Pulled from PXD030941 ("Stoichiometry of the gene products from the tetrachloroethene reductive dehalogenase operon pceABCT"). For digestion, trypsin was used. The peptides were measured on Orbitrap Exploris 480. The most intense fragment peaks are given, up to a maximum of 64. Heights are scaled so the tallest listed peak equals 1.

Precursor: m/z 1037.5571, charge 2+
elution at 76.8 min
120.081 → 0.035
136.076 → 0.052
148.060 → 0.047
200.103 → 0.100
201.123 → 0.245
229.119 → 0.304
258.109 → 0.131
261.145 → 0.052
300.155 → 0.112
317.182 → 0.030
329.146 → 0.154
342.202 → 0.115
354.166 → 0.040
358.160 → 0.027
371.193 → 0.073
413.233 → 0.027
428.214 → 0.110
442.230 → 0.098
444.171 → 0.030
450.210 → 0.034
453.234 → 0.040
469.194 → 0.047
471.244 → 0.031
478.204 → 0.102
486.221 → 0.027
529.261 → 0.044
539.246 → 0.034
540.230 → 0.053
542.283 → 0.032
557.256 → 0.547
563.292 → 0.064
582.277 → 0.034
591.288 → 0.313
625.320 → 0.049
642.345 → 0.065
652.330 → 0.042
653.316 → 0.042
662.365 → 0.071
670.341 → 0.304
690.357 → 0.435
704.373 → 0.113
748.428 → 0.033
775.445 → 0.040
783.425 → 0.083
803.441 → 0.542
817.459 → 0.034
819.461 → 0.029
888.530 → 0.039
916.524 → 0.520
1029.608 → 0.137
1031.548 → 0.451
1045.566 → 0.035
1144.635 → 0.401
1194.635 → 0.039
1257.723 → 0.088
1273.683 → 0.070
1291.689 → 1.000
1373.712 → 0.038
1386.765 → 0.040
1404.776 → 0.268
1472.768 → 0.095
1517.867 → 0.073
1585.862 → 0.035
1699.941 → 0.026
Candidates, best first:
* DLAQEILPGEGHLVLIDLE (confident, 99%)
Modified residues: none
Elemental formula: C93H152N22O31
Error: +0.1 ppm
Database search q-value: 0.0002
Neutral mass: 2073.100 Da
Stretches of unproven order: D1-L2, G9-L13, I16-D17
Labelled peaks:
120.081 → 0.035 ?
136.076 → 0.052 ?
148.060 → 0.047 y(1)
200.103 → 0.100 int(AQ)
201.123 → 0.245 a(2)
229.119 → 0.304 b(2)
258.109 → 0.131 int(QE)
261.145 → 0.052 y(2)
300.155 → 0.112 b(3)
317.182 → 0.030 ?
329.146 → 0.154 int(AQE)
342.202 → 0.115 int(LID)
354.166 → 0.040 ?
358.160 → 0.027 y(3)-H2O
371.193 → 0.073 int(QEI)
413.233 → 0.027 ?
428.214 → 0.110 b(4)
442.230 → 0.098 int(LAQE)
444.171 → 0.030 ?
450.210 → 0.034 ?
453.234 → 0.040 ?
469.194 → 0.047 ?
471.244 → 0.031 y(4)-H2O
478.204 → 0.102 int(PGEGH)
486.221 → 0.027 ?
529.261 → 0.044 a(5)
539.246 → 0.034 b(5)-H2O
540.230 → 0.053 b(5)-NH3
542.283 → 0.032 ?
557.256 → 0.547 b(5)
563.292 → 0.064 ?
582.277 → 0.034 ?
591.288 → 0.313 int(PGEGHL)
625.320 → 0.049 ?
642.345 → 0.065 a(6)
652.330 → 0.042 b(6)-H2O
653.316 → 0.042 b(6)-NH3
662.365 → 0.071 ?
670.341 → 0.304 b(6)
690.357 → 0.435 ?
704.373 → 0.113 ?
748.428 → 0.033 ?
775.445 → 0.040 ?
783.425 → 0.083 b(7)
803.441 → 0.542 ?
817.459 → 0.034 ?
819.461 → 0.029 ?
888.530 → 0.039 ?
916.524 → 0.520 ?
1029.608 → 0.137 ?
1031.548 → 0.451 ?
1045.566 → 0.035 ?
1144.635 → 0.401 ?
1194.635 → 0.039 y(11)
1257.723 → 0.088 ?
1273.683 → 0.070 y(12)-H2O
1291.689 → 1.000 y(12)
1373.712 → 0.038 b(13)
1386.765 → 0.040 y(13)-H2O
1404.776 → 0.268 y(13)
1472.768 → 0.095 b(14)
1517.867 → 0.073 y(14)
1585.862 → 0.035 b(15)
1699.941 → 0.026 ?